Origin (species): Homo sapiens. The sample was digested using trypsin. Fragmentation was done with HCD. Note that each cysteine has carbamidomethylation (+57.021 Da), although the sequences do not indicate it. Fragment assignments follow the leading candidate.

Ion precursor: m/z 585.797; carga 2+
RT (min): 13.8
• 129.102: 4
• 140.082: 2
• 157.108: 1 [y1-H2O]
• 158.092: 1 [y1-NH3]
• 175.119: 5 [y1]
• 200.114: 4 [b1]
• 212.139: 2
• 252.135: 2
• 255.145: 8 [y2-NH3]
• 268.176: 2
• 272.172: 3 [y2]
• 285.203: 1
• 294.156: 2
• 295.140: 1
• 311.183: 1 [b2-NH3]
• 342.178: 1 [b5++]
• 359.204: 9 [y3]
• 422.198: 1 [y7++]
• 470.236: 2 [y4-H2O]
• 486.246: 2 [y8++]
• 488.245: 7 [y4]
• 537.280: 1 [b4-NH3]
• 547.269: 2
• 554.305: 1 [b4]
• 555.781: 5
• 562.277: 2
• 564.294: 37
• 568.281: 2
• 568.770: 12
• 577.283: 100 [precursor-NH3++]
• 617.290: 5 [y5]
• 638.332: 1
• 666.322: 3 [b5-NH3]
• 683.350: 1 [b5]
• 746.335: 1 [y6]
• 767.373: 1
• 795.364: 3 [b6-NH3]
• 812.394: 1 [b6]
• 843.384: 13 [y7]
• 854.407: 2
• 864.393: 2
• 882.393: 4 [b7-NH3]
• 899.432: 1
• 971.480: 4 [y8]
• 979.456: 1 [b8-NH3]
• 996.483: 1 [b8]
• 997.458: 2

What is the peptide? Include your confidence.
(+43.01)-RKPEEESPR
Est. probability: 99%

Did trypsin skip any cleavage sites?
1 altogether: after R1.

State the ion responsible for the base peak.
m/z 577.283 = precursor-NH3++; the whole peptide after loss of ammonia.